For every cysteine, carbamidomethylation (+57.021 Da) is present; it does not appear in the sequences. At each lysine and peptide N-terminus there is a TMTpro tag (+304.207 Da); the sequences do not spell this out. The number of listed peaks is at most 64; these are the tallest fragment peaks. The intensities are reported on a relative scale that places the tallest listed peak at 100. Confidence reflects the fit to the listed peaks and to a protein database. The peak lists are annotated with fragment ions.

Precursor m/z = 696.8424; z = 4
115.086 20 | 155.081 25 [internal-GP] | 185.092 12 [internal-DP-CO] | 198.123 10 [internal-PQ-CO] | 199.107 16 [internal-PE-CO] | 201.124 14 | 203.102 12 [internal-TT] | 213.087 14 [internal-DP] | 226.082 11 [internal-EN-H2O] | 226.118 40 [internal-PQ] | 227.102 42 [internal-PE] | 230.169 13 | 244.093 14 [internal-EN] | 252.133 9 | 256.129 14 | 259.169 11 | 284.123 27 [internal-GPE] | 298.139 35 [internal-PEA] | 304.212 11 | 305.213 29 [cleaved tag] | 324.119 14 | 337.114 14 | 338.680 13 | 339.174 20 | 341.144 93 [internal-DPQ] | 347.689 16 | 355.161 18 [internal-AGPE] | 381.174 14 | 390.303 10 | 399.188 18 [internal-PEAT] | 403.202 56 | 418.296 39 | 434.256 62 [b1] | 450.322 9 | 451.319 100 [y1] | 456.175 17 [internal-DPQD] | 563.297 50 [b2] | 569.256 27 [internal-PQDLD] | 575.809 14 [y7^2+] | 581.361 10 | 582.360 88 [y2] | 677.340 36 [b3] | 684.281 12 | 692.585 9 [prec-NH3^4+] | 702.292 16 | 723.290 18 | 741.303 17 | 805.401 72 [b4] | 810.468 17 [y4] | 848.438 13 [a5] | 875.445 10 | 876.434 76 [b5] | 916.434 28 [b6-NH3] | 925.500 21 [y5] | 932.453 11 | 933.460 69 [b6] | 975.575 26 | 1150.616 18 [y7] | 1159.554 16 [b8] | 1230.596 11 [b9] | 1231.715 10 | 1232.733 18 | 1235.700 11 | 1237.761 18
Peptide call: EENQAGPEATTSDPQDLDMK [0.99]
Modified residues: only the fixed ones
Molecular formula: C103[13C]14H188N26[15N]4O45S
Error: -0.4 ppm
Intensity explained: 71%
Cleavages seen: 13 of 19
Taxon: Homo sapiens
Observed mass: 2783.340 Da
Residues whose order the peaks leave open: P7-E8, T10-D13, P14-Q15, L17-D18

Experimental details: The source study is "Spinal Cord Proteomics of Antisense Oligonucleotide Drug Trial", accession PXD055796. Sample organism: Homo sapiens. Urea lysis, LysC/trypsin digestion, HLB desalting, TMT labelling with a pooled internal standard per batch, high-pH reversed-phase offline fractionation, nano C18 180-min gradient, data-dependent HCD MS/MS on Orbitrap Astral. Experimental condition: run type: fraction series; material: spinal cord tissue; extract: high-pH reversed-phase peptide fraction; fraction: 23. The sample was digested using trypsin. Instrument: Orbitrap Astral (fragmentation by HCD).